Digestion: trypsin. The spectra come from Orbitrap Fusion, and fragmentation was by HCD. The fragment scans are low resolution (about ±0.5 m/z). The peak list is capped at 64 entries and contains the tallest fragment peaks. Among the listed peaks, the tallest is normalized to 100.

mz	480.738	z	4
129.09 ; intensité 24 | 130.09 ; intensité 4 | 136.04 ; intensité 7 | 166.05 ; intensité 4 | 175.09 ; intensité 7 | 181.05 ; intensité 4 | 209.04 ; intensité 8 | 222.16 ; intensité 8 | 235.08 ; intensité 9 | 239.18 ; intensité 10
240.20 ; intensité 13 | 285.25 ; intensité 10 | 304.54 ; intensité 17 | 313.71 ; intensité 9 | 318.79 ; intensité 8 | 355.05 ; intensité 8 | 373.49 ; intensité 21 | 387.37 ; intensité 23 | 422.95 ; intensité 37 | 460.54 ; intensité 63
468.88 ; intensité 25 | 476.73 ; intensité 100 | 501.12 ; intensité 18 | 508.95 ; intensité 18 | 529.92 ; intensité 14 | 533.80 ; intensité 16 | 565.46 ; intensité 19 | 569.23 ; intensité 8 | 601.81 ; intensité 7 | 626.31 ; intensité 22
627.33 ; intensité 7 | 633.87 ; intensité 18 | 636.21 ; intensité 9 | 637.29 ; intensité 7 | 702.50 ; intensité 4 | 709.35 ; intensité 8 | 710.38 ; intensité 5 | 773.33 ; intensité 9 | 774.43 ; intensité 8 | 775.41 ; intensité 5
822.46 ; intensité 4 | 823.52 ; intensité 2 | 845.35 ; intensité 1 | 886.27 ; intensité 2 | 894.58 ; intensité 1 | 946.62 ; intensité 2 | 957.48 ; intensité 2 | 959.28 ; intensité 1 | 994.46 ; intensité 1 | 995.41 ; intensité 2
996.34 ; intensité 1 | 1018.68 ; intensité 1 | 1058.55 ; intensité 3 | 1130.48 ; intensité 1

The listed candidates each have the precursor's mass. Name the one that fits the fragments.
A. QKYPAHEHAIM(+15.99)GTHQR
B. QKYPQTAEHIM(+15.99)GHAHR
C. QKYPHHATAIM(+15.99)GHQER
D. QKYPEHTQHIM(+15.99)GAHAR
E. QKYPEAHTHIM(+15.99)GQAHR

C. The counts of b and y ions that match are 11 for A, 7 for B, 20 for C, 6 for D and 10 for E.

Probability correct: 0.99
Peak labels: {"129.09": "b2++", "136.04": "immonium Y", "175.09": "y1", "239.18": "b2-H2O", "240.20": "b2-NH3", "285.25": "y4++", "313.71": "y5++", "387.37": "y6++ or b6-H2O++", "422.95": "y11+++", "468.88": "y12+++", "501.12": "y13+++", "508.95": "b9-H2O++", "529.92": "y9++", "565.46": "y10++ or b10-H2O++", "569.23": "y4", "626.31": "y5", "627.33": "y5 isotope", "633.87": "y11++", "636.21": "b5-H2O", "702.50": "y12++", "773.33": "y6", "957.48": "y8", "1058.55": "y9"}